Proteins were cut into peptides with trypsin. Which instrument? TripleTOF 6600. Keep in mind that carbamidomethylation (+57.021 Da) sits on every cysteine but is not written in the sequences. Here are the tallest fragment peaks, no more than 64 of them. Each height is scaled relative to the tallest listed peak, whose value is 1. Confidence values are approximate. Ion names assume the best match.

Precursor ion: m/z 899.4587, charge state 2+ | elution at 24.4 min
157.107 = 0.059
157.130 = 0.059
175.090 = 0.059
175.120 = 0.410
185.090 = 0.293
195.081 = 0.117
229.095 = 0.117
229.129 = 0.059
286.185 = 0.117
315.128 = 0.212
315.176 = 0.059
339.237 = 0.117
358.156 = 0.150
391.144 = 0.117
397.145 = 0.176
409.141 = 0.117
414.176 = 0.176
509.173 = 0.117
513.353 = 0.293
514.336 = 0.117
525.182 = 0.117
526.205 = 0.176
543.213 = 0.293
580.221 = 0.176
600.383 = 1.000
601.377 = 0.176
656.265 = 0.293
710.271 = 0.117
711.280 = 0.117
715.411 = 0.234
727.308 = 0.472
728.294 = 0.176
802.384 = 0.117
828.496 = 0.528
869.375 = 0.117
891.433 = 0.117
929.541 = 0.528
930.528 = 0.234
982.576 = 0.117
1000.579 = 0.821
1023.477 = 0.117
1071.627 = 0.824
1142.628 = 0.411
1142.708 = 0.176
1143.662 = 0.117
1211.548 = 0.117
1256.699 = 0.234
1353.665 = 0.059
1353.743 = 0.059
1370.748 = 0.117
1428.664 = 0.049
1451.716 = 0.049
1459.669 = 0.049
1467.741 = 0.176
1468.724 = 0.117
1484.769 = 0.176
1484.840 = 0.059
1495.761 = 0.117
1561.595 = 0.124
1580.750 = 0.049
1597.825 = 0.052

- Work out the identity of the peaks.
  [(600.38, "y5"), (1071.63, "y10"), (1000.58, "y9"), (828.50, "y7"), (929.54, "y8"), (727.31, "b7"), (175.12, "y1"), (185.09, "b2"), (513.35, "y4"), (656.27, "b6"), (715.41, "y6"), (1256.70, "y12"), (1484.77, "y14"), (414.18, "int NNNA"), (1467.74, "y14-NH3"), (229.10, "int NN"), (286.19, "y2-NH3"), (339.24, "int PLK"), (710.27, "b7-NH3"), (869.38, "b9"), (982.58, "y9-H2O"), (1370.75, "y13"), (157.11, "y1-H2O")]

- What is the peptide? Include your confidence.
  1. [Acetyl]-AAENNNAAATIDSPLKR, probability 99%

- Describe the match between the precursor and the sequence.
  With a calculated m/z of 899.4581, the error comes to +0.6 ppm.

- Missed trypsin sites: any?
  missed=1; after K16.

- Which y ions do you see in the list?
  y1, y4, y5, y6, y7, y8, y9, y10, y12, y13 and y14.

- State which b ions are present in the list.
  b2, b6, b7 and b9.